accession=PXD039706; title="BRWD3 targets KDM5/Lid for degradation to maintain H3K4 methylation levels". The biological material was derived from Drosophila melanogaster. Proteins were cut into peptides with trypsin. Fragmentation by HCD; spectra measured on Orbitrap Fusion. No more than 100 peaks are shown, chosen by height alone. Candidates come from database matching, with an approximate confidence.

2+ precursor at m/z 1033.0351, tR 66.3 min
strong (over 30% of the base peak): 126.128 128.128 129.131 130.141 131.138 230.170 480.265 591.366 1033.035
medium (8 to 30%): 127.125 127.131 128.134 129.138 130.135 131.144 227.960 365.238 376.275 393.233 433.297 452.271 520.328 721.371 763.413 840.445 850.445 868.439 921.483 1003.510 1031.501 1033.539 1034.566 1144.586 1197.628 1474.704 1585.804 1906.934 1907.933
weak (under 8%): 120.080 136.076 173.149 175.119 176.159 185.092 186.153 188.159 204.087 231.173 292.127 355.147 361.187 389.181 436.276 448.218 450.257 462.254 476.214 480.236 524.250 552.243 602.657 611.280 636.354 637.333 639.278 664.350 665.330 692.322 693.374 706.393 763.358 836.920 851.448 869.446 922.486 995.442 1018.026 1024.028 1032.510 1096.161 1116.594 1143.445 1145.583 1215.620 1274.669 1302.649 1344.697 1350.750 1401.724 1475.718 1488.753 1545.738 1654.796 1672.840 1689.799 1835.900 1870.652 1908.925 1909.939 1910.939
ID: [TMT6plex]-YSPSGFYIASGDASGK[TMT6plex]
Certainty: very high
Lower-ranked matches: none
Monoisotopic mass: 2064.0570 Da; Mass error: -0.6 ppm; Share of listed intensity explained: 86%; Bonds covered: 14 of 15; Order not shown by the fragments: Y7-I8
Marked peaks: 120.080 (imm. F), 126.128 (reporter), 127.125 (reporter), 127.131 (reporter), 128.128 (reporter), 128.134 (reporter), 129.131 (reporter), 129.138 (reporter), 130.135 (reporter), 130.141 (reporter), 131.138 (reporter), 131.144 (reporter), 136.076 (imm. Y), 185.092 (SP internal), 230.170 (whole tag), 231.173 (whole tag M+1), 292.127 (SGF internal), 365.238 (a1), 376.275 (y1), 389.181 (PSGF internal), 393.233 (b1), 433.297 (y2), 452.271 (a2), 462.254 (b2-H2O), 480.265 (b2), 520.328 (y3), 552.243 (PSGFY internal), 591.366 (y4), 636.354 (a4), 664.350 (b4), 665.330 (PSGFYI internal), 693.374 (a5), 706.393 (y5), 721.371 (b5), 763.413 (y6), 836.920 (y15²⁺), 840.445 (a6), 850.445 (y7), 851.448 (y7 M+1), 868.439 (b6), 869.446 (b6 M+1), 921.483 (y8), 922.486 (y8 M+1), 1024.028 (parent-H2O²⁺), 1033.035 (parent²⁺), 1033.539 (parent²⁺ M+1), 1116.594 (a8), 1144.586 (b8), 1145.583 (b8 M+1), 1197.628 (y10), 1215.620 (b9), 1302.649 (b10), 1344.697 (y11), 1401.724 (y12), 1474.704 (b12), 1475.718 (b12 M+1), 1488.753 (y13), 1545.738 (b13), 1585.804 (y14), 1672.840 (y15), 1689.799 (b15)